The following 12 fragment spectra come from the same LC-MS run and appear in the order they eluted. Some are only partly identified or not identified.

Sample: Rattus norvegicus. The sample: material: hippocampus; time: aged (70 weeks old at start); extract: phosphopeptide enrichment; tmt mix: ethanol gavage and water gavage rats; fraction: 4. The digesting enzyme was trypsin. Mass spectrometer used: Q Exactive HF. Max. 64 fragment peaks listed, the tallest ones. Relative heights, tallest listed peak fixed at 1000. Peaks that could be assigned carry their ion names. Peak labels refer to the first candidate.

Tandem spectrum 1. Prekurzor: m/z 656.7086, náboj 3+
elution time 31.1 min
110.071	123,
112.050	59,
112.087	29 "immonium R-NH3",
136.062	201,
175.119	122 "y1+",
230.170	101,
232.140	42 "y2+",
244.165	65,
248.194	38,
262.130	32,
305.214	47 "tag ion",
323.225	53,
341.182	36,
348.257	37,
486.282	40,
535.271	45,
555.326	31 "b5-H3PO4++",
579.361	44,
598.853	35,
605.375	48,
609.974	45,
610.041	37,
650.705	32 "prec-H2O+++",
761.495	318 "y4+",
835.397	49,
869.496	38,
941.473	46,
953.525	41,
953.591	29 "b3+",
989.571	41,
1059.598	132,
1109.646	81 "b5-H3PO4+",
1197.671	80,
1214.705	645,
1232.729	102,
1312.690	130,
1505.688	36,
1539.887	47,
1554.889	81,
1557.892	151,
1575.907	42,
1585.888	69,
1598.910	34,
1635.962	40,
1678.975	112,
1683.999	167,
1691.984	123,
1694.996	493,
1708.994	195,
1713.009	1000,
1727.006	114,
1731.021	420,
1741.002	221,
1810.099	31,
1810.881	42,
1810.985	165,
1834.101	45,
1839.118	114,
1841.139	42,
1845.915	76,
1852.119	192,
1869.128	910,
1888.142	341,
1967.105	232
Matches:
1) (tmtpro)-SK(tmtpro)ESS(ph)PK(tmtpro)GR - 0.70
2) (tmtpro)-SK(tmtpro)ES(ph)SPK(tmtpro)GR - 0.15
Source protein: Methyl-CpG-binding protein 2 (Mecp2, Q00566); Organism: Rattus norvegicus; Precursor neutral mass: 1967.104 Da

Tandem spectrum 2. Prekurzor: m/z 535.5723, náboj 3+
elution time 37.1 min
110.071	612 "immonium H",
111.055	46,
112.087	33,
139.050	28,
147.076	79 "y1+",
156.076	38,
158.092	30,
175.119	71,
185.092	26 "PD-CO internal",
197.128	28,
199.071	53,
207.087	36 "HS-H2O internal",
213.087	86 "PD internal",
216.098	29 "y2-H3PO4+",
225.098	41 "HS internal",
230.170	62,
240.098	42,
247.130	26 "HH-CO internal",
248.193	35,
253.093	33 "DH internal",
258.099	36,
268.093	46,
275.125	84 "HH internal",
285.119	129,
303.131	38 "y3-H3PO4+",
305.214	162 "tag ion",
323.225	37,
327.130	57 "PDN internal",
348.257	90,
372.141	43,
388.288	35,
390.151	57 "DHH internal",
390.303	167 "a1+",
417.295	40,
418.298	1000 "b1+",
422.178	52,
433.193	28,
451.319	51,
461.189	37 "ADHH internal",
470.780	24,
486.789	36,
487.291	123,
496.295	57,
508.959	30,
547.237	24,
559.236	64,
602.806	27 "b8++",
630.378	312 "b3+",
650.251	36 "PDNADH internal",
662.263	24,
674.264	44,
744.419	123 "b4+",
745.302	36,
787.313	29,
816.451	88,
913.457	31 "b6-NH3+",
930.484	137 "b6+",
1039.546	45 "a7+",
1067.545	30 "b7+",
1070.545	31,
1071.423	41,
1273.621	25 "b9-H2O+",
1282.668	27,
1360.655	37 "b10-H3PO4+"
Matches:
1) (tmtpro)-LPDNADHHSS(ph)Q - 0.55
2) (tmtpro)-LPDNADHHS(ph)SQ - 0.40
Source protein: Ecdysoneless cell cycle regulator (Ecd, D3ZA55); Organism: Rattus norvegicus; Precursor neutral mass: 1603.695 Da

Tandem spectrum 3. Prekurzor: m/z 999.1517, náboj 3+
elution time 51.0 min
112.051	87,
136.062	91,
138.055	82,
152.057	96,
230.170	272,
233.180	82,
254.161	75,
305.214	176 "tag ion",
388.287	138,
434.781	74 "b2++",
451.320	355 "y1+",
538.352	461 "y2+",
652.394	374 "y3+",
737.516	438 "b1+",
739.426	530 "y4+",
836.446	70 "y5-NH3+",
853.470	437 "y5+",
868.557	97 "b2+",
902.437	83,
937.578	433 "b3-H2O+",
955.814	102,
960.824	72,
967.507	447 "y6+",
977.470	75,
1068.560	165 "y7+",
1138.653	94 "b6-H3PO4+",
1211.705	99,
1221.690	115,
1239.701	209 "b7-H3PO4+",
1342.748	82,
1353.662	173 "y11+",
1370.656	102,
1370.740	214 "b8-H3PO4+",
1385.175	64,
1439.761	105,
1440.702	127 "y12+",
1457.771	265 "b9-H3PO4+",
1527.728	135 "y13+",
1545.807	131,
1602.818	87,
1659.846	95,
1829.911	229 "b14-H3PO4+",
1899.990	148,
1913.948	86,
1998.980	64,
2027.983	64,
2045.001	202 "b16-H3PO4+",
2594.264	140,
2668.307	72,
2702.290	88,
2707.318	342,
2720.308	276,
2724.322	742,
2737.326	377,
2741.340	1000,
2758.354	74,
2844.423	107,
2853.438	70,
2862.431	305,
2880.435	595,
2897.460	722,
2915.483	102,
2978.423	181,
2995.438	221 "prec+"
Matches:
1) (tmtpro)-K(tmtpro)MSGGS(ph)TMSSGGGNTNNSNSK(tmtpro) - 0.50
2) (tmtpro)-K(tmtpro)MS(ph)GGSTMSSGGGNTNNSNSK(tmtpro) - 0.35
3) (tmtpro)-K(tmtpro)MSGGST(ph)MSSGGGNTNNSNSK(tmtpro) - 0.15
Source protein: Ldb1 protein (Ldb1, B2RYF3); Organism: Rattus norvegicus; Precursor neutral mass: 2994.433 Da

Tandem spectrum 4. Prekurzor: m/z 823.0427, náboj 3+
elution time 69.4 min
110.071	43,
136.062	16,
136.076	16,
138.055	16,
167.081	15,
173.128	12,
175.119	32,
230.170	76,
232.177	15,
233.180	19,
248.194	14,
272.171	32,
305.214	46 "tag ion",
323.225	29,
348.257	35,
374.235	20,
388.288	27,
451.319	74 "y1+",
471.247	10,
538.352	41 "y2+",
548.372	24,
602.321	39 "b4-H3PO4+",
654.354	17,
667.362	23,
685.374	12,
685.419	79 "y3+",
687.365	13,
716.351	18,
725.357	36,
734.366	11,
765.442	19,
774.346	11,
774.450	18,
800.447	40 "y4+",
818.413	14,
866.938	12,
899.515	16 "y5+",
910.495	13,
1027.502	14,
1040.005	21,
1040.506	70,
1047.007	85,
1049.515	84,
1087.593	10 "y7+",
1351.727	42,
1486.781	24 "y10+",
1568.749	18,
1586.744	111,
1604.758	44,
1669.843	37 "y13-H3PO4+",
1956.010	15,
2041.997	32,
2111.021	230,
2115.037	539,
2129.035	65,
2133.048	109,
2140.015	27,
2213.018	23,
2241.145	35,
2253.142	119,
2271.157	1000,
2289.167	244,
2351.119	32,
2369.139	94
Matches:
1) (tmtpro)-GNGS(ph)GGS(ph)RENSTVDFSK(tmtpro) - 0.85
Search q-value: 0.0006; Source protein: Sodium bicarbonate cotransporter 3 (Slc4a7, Q9R1N3); Organism: Rattus norvegicus; Precursor neutral mass: 2466.106 Da

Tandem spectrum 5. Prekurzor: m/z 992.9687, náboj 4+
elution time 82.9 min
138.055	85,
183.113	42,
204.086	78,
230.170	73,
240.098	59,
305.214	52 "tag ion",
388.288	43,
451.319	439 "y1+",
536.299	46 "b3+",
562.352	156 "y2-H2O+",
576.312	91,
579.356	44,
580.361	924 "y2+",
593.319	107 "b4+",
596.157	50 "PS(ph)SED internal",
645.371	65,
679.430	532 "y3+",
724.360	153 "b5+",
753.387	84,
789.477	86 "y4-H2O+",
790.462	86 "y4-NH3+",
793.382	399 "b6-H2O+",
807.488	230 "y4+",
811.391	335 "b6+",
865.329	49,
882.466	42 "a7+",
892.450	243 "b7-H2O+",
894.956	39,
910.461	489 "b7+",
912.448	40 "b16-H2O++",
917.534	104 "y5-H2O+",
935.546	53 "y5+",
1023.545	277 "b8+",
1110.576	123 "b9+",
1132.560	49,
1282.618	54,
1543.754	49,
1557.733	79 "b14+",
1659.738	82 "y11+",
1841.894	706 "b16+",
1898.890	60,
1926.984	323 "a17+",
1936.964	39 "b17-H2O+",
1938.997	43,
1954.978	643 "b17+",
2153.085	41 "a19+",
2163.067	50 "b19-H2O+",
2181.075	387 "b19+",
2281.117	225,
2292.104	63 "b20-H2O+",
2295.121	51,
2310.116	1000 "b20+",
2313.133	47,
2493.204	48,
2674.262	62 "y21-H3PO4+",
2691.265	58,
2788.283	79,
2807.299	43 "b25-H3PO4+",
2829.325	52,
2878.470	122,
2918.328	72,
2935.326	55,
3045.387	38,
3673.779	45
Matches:
1) (tmtpro)-SGSGMSVISSSSADQRLPEEPS(ph)SEDEQQVEK(tmtpro) - 0.50
2) (tmtpro)-SGSGMSVISSSSADQRLPEEPSS(ph)EDEQQVEK(tmtpro) - 0.50
Source protein: Intersectin-1 (Itsn1, Q9WVE9); Organism: Rattus norvegicus; Precursor neutral mass: 3967.846 Da

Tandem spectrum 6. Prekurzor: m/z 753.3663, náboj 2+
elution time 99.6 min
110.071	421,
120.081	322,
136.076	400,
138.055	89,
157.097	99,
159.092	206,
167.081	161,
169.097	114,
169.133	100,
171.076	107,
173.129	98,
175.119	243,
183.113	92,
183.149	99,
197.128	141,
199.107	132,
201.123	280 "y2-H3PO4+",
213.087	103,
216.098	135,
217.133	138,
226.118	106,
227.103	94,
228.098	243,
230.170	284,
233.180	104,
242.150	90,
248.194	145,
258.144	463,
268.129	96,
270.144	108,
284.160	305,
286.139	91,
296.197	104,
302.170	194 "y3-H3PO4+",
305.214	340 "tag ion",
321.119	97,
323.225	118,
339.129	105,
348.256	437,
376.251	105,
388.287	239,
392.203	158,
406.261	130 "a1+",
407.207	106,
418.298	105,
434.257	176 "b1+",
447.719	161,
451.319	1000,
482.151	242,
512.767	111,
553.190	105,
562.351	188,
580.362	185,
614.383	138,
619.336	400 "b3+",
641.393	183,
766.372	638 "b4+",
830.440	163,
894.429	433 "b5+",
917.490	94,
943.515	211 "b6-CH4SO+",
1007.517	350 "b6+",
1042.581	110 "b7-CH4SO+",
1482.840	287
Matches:
1) (tmtpro)-EGQM(ox)QLVTS(ph)L - 0.90
2) (tmtpro)-EGQM(ox)QLVT(ph)SL - 0.05
Source protein: Adhesion G protein-coupled receptor L2 (Adgrl2, O88923); Organism: Rattus norvegicus; Precursor neutral mass: 1504.718 Da

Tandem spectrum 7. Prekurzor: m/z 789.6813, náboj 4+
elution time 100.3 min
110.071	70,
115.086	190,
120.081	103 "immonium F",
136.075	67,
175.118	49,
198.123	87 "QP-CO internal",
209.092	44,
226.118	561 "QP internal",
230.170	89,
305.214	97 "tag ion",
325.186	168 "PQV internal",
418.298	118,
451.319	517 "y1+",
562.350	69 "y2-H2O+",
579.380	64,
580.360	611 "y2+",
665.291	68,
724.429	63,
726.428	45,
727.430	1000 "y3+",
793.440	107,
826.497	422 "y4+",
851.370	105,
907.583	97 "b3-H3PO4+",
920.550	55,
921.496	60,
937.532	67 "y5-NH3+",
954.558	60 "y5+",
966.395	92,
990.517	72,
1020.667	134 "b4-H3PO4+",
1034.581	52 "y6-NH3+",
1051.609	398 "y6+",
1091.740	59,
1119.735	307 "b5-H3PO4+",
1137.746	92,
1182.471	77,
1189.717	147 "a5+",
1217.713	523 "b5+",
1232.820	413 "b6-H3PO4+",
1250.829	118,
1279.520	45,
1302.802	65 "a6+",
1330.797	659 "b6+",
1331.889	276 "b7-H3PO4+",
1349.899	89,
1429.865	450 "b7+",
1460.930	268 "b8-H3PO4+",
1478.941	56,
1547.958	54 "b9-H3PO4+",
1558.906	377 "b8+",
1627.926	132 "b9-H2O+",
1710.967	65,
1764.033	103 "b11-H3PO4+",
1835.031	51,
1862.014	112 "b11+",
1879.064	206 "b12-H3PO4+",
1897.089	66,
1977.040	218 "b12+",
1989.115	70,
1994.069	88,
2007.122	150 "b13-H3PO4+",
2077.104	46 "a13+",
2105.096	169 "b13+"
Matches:
1) (tmtpro)-K(tmtpro)TS(ph)LVIVESTDDQPQVFEK(tmtpro) - 0.80
2) (tmtpro)-K(tmtpro)T(ph)SLVIVESTDDQPQVFEK(tmtpro) - 0.15
Precursor neutral mass: 3154.696 Da

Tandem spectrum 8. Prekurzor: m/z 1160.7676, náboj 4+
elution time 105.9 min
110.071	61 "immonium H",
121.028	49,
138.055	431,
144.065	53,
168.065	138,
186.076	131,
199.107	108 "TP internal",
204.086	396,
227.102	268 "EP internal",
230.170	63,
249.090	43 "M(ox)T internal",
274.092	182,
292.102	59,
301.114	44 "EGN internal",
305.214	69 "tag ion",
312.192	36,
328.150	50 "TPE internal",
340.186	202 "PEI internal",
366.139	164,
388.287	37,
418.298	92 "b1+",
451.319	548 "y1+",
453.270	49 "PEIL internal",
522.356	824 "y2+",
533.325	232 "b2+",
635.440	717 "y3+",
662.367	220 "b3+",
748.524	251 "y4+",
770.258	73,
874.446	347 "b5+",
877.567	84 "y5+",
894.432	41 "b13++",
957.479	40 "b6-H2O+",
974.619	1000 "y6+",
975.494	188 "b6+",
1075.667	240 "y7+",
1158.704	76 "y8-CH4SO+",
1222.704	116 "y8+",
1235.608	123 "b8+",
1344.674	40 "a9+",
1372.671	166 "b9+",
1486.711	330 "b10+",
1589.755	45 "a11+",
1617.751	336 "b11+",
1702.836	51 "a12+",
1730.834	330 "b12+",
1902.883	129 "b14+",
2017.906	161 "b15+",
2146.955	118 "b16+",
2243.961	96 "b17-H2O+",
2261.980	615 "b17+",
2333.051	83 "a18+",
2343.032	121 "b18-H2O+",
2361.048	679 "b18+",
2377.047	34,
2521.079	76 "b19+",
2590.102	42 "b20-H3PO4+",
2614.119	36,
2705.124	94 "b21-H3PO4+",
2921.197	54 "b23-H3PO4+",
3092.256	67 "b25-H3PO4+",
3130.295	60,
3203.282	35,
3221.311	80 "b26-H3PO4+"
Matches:
1) (tmtpro)-IDEPDTPYHNMIGDDEDVC(cam)S(ph)DSEGNEVM(ox)TPEILAK(tmtpro) - 0.75
2) (tmtpro)-IDEPDTPYHNMIGDDEDVC(cam)SDS(ph)EGNEVM(ox)TPEILAK(tmtpro) - 0.20
Source protein: Protein phosphatase inhibitor 2 (Ppp1r2, P50411); Organism: Rattus norvegicus; Precursor neutral mass: 4639.041 Da

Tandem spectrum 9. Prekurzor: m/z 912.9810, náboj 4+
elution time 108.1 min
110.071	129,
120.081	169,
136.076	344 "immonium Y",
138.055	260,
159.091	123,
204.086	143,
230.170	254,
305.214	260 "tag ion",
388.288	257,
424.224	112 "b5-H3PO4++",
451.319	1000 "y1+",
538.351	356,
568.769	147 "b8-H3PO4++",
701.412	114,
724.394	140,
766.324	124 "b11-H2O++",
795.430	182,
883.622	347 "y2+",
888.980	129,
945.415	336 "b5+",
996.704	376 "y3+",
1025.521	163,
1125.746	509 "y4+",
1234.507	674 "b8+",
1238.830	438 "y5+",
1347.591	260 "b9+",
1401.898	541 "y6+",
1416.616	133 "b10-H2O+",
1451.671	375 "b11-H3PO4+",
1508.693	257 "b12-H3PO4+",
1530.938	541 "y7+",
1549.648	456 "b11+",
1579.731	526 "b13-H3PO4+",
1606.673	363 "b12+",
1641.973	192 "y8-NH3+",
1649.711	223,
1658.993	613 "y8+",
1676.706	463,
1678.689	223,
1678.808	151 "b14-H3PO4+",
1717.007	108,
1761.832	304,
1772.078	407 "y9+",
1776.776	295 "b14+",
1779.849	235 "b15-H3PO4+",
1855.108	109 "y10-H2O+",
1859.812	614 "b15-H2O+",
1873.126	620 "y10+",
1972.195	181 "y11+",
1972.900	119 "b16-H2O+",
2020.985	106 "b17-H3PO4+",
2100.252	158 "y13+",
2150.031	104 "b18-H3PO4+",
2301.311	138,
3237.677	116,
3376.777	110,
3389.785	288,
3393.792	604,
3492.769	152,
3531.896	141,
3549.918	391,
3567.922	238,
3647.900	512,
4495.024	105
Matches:
1) (tmtpro)-ARS(ph)MDSSDLSDGAVTLQEYLELK(tmtpro)K(tmtpro) - 0.98
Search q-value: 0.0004; Source protein: ARF GTPase-activating protein GIT1 (Git1, Q9Z272); Organism: Rattus norvegicus; Precursor neutral mass: 3647.895 Da

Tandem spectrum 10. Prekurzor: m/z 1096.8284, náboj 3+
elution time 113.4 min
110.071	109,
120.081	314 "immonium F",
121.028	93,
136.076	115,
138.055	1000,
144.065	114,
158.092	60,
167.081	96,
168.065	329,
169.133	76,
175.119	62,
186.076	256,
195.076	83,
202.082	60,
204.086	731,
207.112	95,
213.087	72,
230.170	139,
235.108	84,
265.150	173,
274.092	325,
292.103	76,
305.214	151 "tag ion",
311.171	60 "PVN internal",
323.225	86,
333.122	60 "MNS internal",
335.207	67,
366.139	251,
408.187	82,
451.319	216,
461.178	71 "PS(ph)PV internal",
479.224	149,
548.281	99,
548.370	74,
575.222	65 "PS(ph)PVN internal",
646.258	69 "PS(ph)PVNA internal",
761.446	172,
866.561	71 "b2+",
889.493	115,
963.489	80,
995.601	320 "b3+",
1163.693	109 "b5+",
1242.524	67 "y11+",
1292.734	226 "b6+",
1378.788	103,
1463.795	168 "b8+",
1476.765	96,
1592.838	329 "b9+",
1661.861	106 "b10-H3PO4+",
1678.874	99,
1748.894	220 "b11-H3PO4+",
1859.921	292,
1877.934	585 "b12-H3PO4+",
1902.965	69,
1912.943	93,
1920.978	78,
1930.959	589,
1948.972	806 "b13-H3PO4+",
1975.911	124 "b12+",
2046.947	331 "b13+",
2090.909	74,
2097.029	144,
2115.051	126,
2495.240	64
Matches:
1) (tmtpro)-EK(tmtpro)EPAEGNES(ph)SEAPS(ph)PVNAMNSFV - 0.50
2) (tmtpro)-EK(tmtpro)EPAEGNES(ph)SEAPSPVNAMNS(ph)FV - 0.20
3) (tmtpro)-EK(tmtpro)EPAEGNESS(ph)EAPS(ph)PVNAMNSFV - 0.10
4) (tmtpro)-EK(tmtpro)EPAEGNESS(ph)EAPSPVNAMNS(ph)FV - 0.05
Precursor neutral mass: 3287.463 Da

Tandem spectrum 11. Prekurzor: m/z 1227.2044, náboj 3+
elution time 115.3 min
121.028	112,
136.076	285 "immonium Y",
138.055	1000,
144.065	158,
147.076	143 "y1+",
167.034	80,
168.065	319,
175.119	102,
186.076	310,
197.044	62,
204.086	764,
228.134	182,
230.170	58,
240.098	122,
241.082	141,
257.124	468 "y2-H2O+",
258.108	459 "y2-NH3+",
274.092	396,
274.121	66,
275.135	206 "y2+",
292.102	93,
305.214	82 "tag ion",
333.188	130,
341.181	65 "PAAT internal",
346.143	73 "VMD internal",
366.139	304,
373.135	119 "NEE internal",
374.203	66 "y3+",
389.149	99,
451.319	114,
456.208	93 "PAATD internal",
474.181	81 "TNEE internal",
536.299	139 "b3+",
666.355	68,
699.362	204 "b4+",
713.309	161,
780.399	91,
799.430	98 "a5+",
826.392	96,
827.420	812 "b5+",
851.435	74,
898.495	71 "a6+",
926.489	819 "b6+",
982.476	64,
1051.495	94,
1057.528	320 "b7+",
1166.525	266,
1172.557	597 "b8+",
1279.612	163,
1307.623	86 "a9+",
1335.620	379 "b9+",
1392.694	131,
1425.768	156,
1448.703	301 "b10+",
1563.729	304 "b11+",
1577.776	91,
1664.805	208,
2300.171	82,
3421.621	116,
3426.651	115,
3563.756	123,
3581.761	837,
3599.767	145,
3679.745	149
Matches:
1) (tmtpro)-GSSYQVMDYLDYS(ph)TNEENPAATDEQIVQQ - 0.30
2) (tmtpro)-GSSYQVMDYLDYSTNEENPAAT(ph)DEQIVQQ - 0.30
3) (tmtpro)-GSSYQVMDYLDYST(ph)NEENPAATDEQIVQQ - 0.15
4) (tmtpro)-GSSYQVMDYLDY(ph)STNEENPAATDEQIVQQ - 0.10
Source protein: Signal peptide peptidase-like 2A (Sppl2a, A0A0G2JYA3); Organism: Rattus norvegicus; Precursor neutral mass: 3678.591 Da

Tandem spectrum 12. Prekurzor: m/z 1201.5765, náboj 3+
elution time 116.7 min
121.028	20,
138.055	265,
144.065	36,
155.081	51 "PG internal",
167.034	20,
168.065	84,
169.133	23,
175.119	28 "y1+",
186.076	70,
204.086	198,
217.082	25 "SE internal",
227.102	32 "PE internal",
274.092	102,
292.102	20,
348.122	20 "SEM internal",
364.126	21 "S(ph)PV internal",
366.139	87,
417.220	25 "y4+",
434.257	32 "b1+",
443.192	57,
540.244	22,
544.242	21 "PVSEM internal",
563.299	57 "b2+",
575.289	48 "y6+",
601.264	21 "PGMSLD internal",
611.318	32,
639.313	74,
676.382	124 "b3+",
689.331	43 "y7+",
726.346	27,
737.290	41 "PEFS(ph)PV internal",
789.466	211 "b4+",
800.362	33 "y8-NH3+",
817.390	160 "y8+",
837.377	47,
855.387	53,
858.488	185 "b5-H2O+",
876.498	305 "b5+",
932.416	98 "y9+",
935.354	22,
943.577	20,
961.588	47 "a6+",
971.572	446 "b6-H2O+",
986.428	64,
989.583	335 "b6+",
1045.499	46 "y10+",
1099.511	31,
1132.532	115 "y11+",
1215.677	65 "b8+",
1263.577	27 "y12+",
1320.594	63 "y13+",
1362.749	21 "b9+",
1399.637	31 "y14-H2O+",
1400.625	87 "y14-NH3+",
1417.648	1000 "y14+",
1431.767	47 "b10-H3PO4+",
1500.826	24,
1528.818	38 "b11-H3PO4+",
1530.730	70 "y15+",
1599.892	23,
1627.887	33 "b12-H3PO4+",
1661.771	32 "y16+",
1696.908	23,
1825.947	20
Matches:
1) (tmtpro)-EELISIPEFS(ph)PVSEMIPGMSLDQNGTGNAR - 0.95
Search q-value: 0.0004; Source protein: MAP7 domain-containing protein 2 (Map7d2, D4A4L4); Organism: Rattus norvegicus; Precursor neutral mass: 3601.708 Da